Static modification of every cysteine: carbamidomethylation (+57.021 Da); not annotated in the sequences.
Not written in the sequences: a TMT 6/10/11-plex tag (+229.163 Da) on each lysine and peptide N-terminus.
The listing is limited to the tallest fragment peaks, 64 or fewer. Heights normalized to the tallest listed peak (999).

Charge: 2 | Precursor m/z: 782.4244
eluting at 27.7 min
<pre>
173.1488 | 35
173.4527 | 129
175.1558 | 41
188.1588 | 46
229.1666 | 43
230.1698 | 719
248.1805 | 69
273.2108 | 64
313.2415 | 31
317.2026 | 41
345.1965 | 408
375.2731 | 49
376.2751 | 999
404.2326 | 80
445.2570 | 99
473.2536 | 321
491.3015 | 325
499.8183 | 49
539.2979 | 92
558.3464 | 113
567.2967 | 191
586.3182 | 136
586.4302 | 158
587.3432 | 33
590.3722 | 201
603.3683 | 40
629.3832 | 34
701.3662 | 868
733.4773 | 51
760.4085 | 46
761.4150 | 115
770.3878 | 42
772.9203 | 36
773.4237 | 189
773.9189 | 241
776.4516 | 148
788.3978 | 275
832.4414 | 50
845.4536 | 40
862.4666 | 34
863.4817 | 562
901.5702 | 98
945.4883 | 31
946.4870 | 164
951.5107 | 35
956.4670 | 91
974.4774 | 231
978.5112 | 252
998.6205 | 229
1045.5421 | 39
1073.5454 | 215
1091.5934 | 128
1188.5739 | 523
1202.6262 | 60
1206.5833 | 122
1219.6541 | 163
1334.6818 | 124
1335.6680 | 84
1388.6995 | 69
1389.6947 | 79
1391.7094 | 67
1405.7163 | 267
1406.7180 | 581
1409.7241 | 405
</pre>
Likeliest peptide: DQLDSWVDK (confidence 99%)
Mods: only the fixed ones
Error: -0.2 ppm
Intensity explained: 66%
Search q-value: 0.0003
Order not shown by the fragments: none
Marked peaks:
m/z 230.1698: tag ion
m/z 317.2026: a1
m/z 345.1965: b1
m/z 376.2751: y1
m/z 445.2570: a2
m/z 473.2536: b2
m/z 491.3015: y2
m/z 558.3464: a3
m/z 590.3722: y3
m/z 701.3662: b4
m/z 760.4085: a5
m/z 770.3878: b5-H2O
m/z 773.4237: parent-H2O^2
m/z 773.9189: parent-H2O^2+i
m/z 776.4516: y4
m/z 788.3978: b5
m/z 863.4817: y5
m/z 946.4870: a6
m/z 956.4670: b6-H2O
m/z 974.4774: b6
m/z 978.5112: y6
m/z 1073.5454: b7
m/z 1091.5934: y7
m/z 1188.5739: b8
m/z 1202.6262: y8-NH3
m/z 1219.6541: y8
Likely co-fragmented peptide: SSYPPAFPLK, charge 2, m/z 782.96; its peaks: b2 404.2326, b3 567.2967, y4 733.4773, b6 832.4414, y6 901.5702, y7 998.6205

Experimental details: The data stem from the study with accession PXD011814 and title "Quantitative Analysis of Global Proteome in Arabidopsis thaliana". Taxon: Arabidopsis thaliana. The digest was prepared with trypsin. The instrument was Q Exactive, and the fragmentation method was HCD.